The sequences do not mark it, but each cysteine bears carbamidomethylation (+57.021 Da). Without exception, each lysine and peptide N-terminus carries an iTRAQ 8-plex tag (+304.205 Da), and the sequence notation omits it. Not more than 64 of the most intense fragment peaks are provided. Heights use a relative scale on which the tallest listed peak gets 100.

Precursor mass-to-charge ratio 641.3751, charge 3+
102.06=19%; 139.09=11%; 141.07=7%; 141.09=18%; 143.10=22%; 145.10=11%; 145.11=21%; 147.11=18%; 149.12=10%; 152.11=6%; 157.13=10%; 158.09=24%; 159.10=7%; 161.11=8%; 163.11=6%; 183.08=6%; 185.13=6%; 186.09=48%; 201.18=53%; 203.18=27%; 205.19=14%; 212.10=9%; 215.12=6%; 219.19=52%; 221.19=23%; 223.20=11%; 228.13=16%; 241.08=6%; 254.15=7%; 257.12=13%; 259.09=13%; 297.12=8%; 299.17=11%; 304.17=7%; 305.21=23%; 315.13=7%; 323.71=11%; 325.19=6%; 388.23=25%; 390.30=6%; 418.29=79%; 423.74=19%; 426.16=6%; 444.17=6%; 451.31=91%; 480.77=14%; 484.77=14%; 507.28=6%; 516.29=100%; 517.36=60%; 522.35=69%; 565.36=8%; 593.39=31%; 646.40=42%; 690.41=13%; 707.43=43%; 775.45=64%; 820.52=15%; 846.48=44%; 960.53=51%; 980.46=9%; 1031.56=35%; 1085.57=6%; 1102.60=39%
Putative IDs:
- LVEEANAAINAAK - 99%
Formula: C70[13C]14H144N22[15N]2O26 | Calculated mass: 1921.1094 Da | Matched intensity: 61% | Bonds covered: 12 of 12 | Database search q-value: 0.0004 | Organism: Microcystis aeruginosa | Neutral mass: 1921.103 Da
Labelled peaks:
451.31,y1 +K
522.35,y2 +A
593.39,y3 +A
707.43,y4 +N
820.52,y5 +I
418.29,b1 +L
517.36,b2 +V
646.40,b3 +E
775.45,b4 +E
846.48,b5 +A
960.53,b6 +N
1031.56,b7 +A
1102.60,b8 +A
690.41,y4-NH3
1085.57,b8-NH3
390.30,a1
157.13,internal-AI-CO
158.09,internal-AN-CO
185.13,internal-AI
186.09,internal-AN
228.13,internal-IN
241.08,internal-EE-H2O
257.12,internal-ANA
259.09,internal-EE
297.12,internal-EAN-H2O
299.17,internal-AIN
315.13,internal-EAN
444.17,internal-EEAN
102.06,imm. E
305.21,intact tag

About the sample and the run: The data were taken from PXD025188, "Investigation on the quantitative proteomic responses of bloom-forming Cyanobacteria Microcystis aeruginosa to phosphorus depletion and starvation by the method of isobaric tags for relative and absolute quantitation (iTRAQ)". The sample under study is from Microcystis aeruginosa. The sample: strain: FACHB-905; material: cells; medium: BG-11 with varied phosphorus; time: 7 days; mixed conditions: phosphorus 5.4 mg/L (2 replicates), 0.054 mg/L (3 replicates), 0 mg/L (3 replicates); fraction: SCX fraction 5. The enzyme used for digestion was trypsin. Spectra from Q Exactive HF, fragmentation method HCD.